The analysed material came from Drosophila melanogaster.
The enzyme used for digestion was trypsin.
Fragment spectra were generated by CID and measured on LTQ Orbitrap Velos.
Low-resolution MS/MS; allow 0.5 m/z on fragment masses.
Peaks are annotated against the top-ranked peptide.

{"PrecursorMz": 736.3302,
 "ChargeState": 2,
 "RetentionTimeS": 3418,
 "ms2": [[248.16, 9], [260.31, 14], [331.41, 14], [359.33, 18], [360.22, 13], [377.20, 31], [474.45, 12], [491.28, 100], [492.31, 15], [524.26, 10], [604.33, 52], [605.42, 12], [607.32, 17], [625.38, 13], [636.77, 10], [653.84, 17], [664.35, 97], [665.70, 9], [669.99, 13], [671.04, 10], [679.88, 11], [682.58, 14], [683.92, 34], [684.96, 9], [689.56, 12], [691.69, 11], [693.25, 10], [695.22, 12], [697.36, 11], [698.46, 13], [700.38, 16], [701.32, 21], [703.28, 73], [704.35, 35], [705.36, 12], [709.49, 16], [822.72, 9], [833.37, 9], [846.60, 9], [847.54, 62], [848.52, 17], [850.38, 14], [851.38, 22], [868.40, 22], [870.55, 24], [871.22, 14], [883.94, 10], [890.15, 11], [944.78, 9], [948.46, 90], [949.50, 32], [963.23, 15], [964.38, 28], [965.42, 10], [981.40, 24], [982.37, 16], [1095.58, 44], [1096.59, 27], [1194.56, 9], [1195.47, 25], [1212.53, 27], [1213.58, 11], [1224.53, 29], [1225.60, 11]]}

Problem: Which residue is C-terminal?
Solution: That is leucine or isoleucine (L/I).

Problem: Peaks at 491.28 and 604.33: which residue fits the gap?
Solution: The difference is 113.05, which corresponds to leucine or isoleucine (L/I), residue mass 113.08.

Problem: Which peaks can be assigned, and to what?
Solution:
248.16: b2
260.31: y2
377.20: b3
491.28: y4
492.31: y4 isotope
524.26: b4
604.33: y5
605.42: y5 isotope
607.32: b5-H2O
625.38: b5
847.54: y7
848.52: y7 isotope
850.38: b7-H2O
851.38: b7-NH3
868.40: b7
948.46: y8
949.50: y8 isotope
964.38: b8-NH3
965.42: b8-NH3 isotope
981.40: b8
982.37: b8 isotope
1095.58: y9
1096.59: y9 isotope
1194.56: b10-H2O
1195.47: b10-NH3
1212.53: b10
1213.58: b10 isotope
1224.53: y10
1225.60: y10 isotope

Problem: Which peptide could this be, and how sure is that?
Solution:
- C[Carbamidomethyl]SEFTNEIC[Carbamidomethyl]AKL [high, 99%]

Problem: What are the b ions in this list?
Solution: b2, b3, b4, b5, b7, b8 and b10.

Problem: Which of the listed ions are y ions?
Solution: y2, y4, y5, y7, y8, y9 and y10.